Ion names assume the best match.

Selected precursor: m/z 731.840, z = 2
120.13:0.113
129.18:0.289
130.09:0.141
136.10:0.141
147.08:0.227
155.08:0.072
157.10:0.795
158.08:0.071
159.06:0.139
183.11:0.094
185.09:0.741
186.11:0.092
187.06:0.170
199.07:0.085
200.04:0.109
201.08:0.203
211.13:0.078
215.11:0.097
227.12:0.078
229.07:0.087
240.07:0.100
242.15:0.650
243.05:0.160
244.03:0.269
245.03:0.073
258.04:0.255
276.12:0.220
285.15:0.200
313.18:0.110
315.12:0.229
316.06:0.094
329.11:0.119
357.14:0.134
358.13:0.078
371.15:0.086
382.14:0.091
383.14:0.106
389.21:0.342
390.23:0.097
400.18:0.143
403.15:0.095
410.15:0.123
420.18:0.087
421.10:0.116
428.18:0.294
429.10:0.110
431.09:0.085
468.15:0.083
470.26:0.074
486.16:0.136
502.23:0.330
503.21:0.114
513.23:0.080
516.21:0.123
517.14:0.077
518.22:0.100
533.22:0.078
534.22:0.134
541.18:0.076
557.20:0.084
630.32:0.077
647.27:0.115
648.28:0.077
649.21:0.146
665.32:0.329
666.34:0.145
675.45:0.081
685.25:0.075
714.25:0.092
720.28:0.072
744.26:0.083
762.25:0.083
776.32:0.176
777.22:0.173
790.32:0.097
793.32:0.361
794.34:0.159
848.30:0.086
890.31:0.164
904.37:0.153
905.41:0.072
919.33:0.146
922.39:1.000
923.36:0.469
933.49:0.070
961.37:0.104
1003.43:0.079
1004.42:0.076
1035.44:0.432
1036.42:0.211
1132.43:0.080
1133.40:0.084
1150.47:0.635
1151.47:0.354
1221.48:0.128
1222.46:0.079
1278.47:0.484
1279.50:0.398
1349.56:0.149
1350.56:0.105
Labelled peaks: 147.08 (y1), 420.18 (y3), 533.22 (y4), 790.32 (y6), 919.33 (y7), 187.06 (b2), 431.09 (b4), 744.26 (b7), 129.18 (y1-18), 315.12 (y2-18), 403.15 (a4 or y3-17), 516.21 (a5 or y4-17)
Likeliest peptide: DAEDIEAWISE[Carbamidomethyl]K
Certainty: outside chance, 30%

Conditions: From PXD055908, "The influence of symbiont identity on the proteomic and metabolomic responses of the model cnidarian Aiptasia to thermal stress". The sample was prepared from Exaiptasia diaphana. Conditions of this sample: material: host tissue fraction (symbionts removed). Enzymatic digestion was performed using trypsin. The spectra come from Orbitrap Fusion Lumos, and fragmentation was by HCD. Fragment tolerance: 0.5 m/z.